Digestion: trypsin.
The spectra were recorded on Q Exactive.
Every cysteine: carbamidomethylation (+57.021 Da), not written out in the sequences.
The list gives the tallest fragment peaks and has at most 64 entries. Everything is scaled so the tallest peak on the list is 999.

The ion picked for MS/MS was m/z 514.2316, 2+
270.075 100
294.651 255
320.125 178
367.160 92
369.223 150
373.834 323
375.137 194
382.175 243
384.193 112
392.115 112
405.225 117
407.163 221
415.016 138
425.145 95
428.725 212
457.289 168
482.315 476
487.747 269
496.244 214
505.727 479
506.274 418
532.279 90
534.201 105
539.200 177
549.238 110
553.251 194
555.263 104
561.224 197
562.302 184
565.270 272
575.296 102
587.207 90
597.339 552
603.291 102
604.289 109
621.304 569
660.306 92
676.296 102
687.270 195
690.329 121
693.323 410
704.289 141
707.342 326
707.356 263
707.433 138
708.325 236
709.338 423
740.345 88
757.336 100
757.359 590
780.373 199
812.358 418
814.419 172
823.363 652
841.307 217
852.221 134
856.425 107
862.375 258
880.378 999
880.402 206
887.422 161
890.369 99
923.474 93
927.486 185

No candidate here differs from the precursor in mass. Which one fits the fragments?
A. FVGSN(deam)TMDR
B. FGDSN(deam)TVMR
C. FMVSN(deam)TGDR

B fits best. How many b and y ions match? 1 for A, 8 for B and 1 for C.

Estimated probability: 99%
Ions assigned: b3 = 320.125; y3 = 405.225; b4 = 407.163; y4 = 506.274; y5-H2O = 603.291; y5 = 621.304; y6-H2O = 690.329; b7-H2O = 704.289; y6 = 708.325; y7 = 823.363; y8-H2O = 862.375; y8 = 880.378